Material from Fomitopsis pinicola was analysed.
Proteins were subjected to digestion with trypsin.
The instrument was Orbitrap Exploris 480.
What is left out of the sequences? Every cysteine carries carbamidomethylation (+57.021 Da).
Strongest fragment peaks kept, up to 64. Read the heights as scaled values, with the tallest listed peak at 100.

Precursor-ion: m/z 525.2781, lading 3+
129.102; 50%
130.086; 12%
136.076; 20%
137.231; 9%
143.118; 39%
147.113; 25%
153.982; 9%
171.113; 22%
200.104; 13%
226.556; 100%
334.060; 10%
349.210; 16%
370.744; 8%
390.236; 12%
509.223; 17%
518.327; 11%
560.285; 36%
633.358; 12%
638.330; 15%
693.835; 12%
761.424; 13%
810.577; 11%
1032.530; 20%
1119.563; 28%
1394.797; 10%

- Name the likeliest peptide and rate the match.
  VAQGVSGDVQDKGSVK
Estimated probability: 0.99

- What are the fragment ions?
  y1 +K 147.113; y4 +GSV 390.236; y5 +K 518.327; y6 +D 633.358; y10 1032.530; y11 +S 1119.563; y11(2+) 560.285; y13(2+) +GV 638.330; b2 +VA 171.113; y1-H2O 129.102; y1-NH3 130.086; a2 143.118; AQ internal 200.104

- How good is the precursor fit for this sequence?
  The calculated m/z equals 525.2775; accordingly, the error equals +1.1 ppm.

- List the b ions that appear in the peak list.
  b2.

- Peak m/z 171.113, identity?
  m/z: 171.113 | Ion: b2 | Description: the first 2 residues (VA), charge 1+

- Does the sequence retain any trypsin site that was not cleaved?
  Yes; the enzyme missed 1, after K12.